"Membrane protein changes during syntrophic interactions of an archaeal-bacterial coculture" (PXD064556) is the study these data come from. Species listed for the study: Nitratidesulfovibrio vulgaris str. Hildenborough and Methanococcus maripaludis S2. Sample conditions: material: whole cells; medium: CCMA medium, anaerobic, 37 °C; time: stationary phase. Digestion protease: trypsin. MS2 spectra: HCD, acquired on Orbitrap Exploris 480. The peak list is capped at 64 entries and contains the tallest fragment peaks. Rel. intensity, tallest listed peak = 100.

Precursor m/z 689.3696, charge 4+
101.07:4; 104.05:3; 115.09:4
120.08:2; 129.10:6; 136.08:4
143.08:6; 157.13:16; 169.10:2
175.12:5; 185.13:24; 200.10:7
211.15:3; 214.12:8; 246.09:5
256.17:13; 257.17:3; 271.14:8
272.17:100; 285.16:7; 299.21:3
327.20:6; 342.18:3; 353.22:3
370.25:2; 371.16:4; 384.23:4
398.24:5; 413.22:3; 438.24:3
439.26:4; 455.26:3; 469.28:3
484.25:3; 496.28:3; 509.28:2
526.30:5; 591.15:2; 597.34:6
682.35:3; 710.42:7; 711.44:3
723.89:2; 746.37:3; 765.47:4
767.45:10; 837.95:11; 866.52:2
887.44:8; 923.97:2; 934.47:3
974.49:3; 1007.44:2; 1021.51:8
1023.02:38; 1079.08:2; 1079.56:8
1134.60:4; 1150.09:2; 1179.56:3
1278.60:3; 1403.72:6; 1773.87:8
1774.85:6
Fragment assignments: imm. Q = 101.07, imm. M = 104.05, AA-CO internal = 115.09, AA internal = 143.08, a2 = 157.13, y1 = 175.12, b2 = 185.13, AQ internal = 200.10, LP internal = 211.15, AAA internal = 214.12, b3 = 256.17, AAQ internal = 271.14, y2 = 272.17, AAAA internal = 285.16, a4 = 299.21, b4 = 327.20, AAAQ internal = 342.18, a5 = 370.25, PTGD internal = 371.16, y7^2 = 384.23, b5 = 398.24, PLID internal = 439.26, b6 = 469.28, b7 = 597.34, b21^3 = 682.35, b8 = 710.42, y7 = 767.45, y15^2 = 837.95, y8 = 866.52, y17^2 = 923.97, y18^2 = 974.49, b21^2 = 1023.02, y20^2 = 1079.56, y21-H2O^2 = 1134.60
Sequence: LAAAAAQLPTGDPMRHDTAVGPLIDPR (almost certain)
Modifications: none
Elemental formula: C119H196N36O37S
Monoisotopic mass: 2753.4283 Da
Error: +7.6 ppm
Cleavages seen: 15 of 26
Taxon: Nitratidesulfovibrio vulgaris